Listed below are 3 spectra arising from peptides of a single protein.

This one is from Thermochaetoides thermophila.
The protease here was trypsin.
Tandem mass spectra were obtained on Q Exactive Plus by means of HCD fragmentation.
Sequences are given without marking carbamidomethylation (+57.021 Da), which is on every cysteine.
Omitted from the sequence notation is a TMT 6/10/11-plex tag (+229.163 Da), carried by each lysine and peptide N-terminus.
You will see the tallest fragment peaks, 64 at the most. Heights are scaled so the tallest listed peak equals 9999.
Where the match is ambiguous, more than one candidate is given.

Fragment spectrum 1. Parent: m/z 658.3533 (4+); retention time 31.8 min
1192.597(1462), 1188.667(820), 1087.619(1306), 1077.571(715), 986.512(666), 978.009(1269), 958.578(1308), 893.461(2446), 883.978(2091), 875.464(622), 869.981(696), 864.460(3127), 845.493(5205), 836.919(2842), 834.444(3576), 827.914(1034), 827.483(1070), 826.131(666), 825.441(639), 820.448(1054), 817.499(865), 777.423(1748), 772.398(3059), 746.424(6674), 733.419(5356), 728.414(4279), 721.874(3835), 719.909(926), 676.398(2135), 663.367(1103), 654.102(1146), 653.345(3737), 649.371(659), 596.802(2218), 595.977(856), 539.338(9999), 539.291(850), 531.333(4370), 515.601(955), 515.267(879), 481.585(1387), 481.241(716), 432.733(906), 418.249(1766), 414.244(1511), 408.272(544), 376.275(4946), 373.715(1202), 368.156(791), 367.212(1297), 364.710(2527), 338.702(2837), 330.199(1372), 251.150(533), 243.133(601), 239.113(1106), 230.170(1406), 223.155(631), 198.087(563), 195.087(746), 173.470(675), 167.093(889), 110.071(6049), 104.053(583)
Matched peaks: 376.275 is y1; 539.338 is y2; 676.398 is y3; 338.702 is y3^2+; 733.419 is y4; 367.212 is y4^2+; 864.460 is y5; 432.733 is y5^2+; 1077.571 is y7; 539.291 is y7^2+; 1192.597 is y8; 596.802 is y8^2+; 653.345 is y9^2+; 721.874 is y10^2+; 481.585 is y10^3+; 772.398 is y11^2+; 515.267 is y11^3+; 836.919 is y12^2+; 893.461 is y13^2+; 595.977 is y13^3+; 986.512 is y15^2+; 418.249 is b2; 531.333 is b3; 746.424 is b5; 845.493 is b6; 958.578 is b7; 1087.619 is b8; 1188.667 is b9; 663.367 is b10^2+; 719.909 is b11^2+; 777.423 is b12^2+; 834.444 is b13^2+; 883.978 is b14^2+; 978.009 is b16^2+; 827.914 is y12-H2O^2+; 728.414 is b5-H2O; 827.483 is b6-H2O; 825.441 is b13-H2O^2+; 875.464 is b14-NH3^2+; 817.499 is a6; 654.102 is p-NH3^4+; 167.093 is internal GH-CO; 195.087 is internal GH; 223.155 is internal HI-CO; 239.113 is internal TH; 243.133 is internal IE; 251.150 is internal HI; 368.156 is internal ETH; 481.241 is internal IETH; 104.053 is immonium M; 110.071 is immonium H; 230.170 is intact tag; 515.601 is y11^3+ isotope
Putative peptide: STLQSVIETHIN(+0.98)NVMGHYK
P(correct): 0.99

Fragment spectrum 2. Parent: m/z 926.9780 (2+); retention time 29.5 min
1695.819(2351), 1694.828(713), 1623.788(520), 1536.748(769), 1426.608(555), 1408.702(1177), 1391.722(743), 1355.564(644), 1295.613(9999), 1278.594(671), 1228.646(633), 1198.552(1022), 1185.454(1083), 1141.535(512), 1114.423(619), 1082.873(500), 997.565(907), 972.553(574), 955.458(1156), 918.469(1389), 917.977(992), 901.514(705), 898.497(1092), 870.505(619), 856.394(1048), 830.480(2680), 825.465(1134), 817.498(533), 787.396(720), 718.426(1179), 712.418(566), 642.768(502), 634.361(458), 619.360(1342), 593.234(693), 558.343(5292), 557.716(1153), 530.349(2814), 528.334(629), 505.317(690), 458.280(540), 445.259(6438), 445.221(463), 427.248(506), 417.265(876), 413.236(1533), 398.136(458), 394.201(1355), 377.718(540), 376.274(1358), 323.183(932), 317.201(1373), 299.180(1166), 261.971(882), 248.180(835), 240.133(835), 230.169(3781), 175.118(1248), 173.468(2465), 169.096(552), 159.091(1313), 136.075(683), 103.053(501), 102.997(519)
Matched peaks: 175.118 is y1; 856.394 is y7; 955.458 is y8; 1141.535 is y9; 1198.552 is y10; 1295.613 is y11; 1408.702 is y12; 1536.748 is y13; 317.201 is b1; 445.259 is b2; 558.343 is b3; 712.418 is b5; 898.497 is b6; 997.565 is b7; 1228.646 is b10; 1391.722 is b11; 445.221 is y3-NH3; 1278.594 is y11-NH3; 427.248 is b2-H2O; 417.265 is a2; 530.349 is a3; 870.505 is a6; 917.977 is p-H2O^2+; 918.469 is p-NH3^2+; 136.075 is immonium Y; 159.091 is immonium W; 230.169 is intact tag
Putative peptide: SQLPGWVSSGYWTR
P(correct): 0.99

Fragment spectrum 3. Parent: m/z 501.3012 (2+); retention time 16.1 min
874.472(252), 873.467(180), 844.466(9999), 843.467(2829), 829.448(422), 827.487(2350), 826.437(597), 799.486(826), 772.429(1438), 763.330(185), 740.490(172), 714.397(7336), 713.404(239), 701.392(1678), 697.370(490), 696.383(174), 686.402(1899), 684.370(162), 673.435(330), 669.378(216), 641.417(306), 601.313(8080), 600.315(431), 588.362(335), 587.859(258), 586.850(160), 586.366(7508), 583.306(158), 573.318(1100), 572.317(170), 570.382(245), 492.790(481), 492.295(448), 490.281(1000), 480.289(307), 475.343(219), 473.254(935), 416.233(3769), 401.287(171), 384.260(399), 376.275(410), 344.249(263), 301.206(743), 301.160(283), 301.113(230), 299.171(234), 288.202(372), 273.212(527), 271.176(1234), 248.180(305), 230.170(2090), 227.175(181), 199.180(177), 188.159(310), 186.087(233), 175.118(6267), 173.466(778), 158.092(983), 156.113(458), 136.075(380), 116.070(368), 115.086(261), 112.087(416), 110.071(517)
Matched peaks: 175.118 is y1; 288.202 is y2; 401.287 is y3; 586.366 is y5; 701.392 is y6; 301.206 is b1; 416.233 is b2; 473.254 is b3; 601.313 is b4; 714.397 is b5; 827.487 is b6; 158.092 is y1-NH3; 271.176 is y2-NH3; 384.260 is y3-NH3; 684.370 is y6-NH3; 583.306 is b4-H2O; 696.383 is b5-H2O; 697.370 is b5-NH3; 273.212 is a1; 573.318 is a4; 686.402 is a5; 799.486 is a6; 492.295 is p-H2O^2+; 492.790 is p-NH3^2+; 186.087 is internal GQ; 199.180 is internal LL-CO; 227.175 is internal LL; 299.171 is internal GQL; 301.113 is internal N(+0.98)GQ; 112.087 is immonium R-NH3; 230.170 is intact tag
Putative peptide: AN(+0.98)GQLLR
P(correct): 0.99

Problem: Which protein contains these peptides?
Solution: Beta-xylanase (CTHT_0050050, G0SBF1, Chaetomium thermophilum).

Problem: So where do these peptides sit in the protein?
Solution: ANGQLLR (93-99), SQLPGWVSSGYWTR (107-120), STLQSVIETHINNVMGHYK (121-139).

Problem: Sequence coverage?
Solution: The peptides cover 40 of the 628 residues, i.e. 6%.